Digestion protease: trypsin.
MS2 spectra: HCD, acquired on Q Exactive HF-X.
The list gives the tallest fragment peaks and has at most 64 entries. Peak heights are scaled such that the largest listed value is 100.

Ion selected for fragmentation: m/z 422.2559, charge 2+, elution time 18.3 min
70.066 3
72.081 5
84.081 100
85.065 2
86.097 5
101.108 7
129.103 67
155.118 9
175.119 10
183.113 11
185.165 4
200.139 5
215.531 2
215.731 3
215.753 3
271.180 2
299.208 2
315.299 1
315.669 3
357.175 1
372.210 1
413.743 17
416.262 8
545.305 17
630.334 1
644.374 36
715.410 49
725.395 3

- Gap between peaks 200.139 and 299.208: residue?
  They sit 99.069 apart, and that matches valine (V) (residue mass 99.068).

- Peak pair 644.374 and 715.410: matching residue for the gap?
  Observed 71.036, residue mass 71.037, matched to alanine (A).

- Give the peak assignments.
  y1+ +R 175.119, y3+ +QI 416.262, y4+ +E 545.305, y5+ +V 644.374, y6+ +A 715.410, b2+ +KA 200.139, b3+ +V 299.208, y2-NH3+ 271.180, b2-NH3+ 183.113, a1+ 101.108, parent-NH3++ 413.743, int VEQ 357.175, imm. V 72.081, imm. K-NH3 84.081, imm. L/I 86.097

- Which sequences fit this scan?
  KAVEQIR
Match probability: 98%
Next best: none

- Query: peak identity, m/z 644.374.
  Peak at m/z 644.374, assigned y5+: the last 5 residues (VEQIR), charge 1+.

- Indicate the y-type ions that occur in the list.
  y1, y3, y4, y5 and y6.